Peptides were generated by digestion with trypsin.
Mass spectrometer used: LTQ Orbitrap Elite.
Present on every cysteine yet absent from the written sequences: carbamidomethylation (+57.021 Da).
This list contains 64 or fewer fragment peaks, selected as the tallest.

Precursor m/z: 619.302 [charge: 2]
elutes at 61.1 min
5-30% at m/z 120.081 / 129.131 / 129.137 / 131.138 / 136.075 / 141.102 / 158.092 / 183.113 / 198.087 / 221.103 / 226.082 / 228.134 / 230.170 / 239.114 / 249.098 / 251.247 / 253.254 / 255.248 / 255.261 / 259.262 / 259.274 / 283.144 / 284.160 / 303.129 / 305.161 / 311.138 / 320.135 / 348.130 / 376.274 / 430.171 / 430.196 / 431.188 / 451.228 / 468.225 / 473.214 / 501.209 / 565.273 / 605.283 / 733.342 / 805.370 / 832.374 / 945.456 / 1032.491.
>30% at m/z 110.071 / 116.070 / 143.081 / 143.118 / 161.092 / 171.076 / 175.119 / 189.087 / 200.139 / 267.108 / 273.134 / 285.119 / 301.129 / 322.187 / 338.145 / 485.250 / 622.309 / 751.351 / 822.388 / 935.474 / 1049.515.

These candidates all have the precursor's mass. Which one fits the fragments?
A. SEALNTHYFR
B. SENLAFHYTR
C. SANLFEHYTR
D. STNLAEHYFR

Answer: D
Matched b and y ions stand at 4 for A, 1 for B, 1 for C and 10 for D.

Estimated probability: 99%
Peak annotations:
110.071 H immonium
120.081 F immonium
136.075 Y immonium
158.092 y1-NH3+
161.092 a2+
171.076 b2-H2O+
175.119 y1+
189.087 b2+
200.139 internal NL-CO
228.134 internal NL
239.114 internal EH-CO
249.098 internal EH-H2O
267.108 internal EH
273.134 internal HY-CO
283.144 internal YF-CO
285.119 b3-H2O+
301.129 internal HY
303.129 b3+
305.161 y2-NH3+
311.138 internal YF
320.135 internal AEH-H2O
322.187 y2+
338.145 internal AEH
430.171 internal EHY
451.228 internal LAEH
468.225 y3-NH3+
485.250 y3+
501.209 internal AEHY
605.283 y4-NH3+
622.309 y4+
733.342 y5-H2O+
751.351 y5+
805.370 y6-NH3+
822.388 y6+
935.474 y7+
1032.491 y8-NH3+
1049.515 y8+